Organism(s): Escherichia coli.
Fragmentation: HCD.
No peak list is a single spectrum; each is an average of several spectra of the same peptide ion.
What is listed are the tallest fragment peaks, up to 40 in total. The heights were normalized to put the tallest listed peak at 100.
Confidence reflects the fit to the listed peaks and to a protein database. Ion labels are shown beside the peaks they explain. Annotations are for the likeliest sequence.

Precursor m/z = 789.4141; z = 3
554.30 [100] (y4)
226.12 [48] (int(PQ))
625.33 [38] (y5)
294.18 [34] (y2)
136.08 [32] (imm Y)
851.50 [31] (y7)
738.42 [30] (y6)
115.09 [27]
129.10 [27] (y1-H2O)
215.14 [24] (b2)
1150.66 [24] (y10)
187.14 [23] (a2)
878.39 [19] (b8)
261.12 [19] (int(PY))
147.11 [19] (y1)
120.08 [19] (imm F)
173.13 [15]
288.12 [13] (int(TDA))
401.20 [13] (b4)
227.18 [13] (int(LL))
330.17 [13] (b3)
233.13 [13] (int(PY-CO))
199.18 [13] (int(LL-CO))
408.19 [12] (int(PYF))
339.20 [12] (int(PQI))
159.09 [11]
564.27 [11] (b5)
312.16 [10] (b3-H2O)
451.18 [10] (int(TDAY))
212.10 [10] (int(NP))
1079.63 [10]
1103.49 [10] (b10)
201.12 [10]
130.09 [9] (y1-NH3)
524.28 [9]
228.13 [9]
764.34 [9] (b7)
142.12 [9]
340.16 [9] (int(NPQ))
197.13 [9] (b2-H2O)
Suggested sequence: ITDAYAENPQIAN[Deamidated]LLLAPYFK (confident)
Formula: C111H168N24O33 | Intensity explained: 87% | Protein's organism: Escherichia coli